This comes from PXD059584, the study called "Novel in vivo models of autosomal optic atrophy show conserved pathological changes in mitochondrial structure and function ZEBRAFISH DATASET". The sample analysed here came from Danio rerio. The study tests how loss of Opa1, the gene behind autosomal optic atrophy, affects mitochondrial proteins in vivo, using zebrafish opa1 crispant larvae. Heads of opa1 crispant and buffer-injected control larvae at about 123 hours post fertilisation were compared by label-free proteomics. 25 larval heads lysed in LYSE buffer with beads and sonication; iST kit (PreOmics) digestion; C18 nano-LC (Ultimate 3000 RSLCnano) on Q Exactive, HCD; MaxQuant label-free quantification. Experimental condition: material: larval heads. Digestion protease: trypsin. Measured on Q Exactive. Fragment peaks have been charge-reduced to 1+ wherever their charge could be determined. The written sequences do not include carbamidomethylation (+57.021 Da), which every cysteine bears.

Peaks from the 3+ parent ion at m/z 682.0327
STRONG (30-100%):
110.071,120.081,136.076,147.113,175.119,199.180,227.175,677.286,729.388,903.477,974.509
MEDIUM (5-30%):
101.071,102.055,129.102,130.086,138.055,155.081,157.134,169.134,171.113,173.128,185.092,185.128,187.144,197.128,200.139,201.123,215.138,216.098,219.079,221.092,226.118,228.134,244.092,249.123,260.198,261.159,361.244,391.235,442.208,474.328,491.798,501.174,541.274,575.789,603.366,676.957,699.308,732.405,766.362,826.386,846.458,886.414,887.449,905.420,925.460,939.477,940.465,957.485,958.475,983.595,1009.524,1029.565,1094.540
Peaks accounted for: 147.113 -> y1 +K, 260.198 -> y2 +I, 361.244 -> y3 +T, 474.328 -> y4 +L, 603.366 -> y5 +E, 732.405 -> y6 +E, 846.458 -> y7 +N, 903.477 -> y8 +G, 974.509 -> y9 +A, 227.175 -> b2 +LL, 957.485 -> b9, 129.102 -> y1-H2O, 130.086 -> y1-NH3, 939.477 -> b9-H2O, 940.465 -> b9-NH3, 199.180 -> a2, 102.055 -> immonium E
Best hit: LLSLTNEDALAGNEELTIK (prob. 0.99)
PTMs: none | Molecular formula: C88H150N22O33 | Calculated monoisotopic mass: 2043.0736 Da | Error: +1.3 ppm | Taxon: Danio rerio | Observed mass: 2043.076 Da | Stretches of unproven order: S3-A9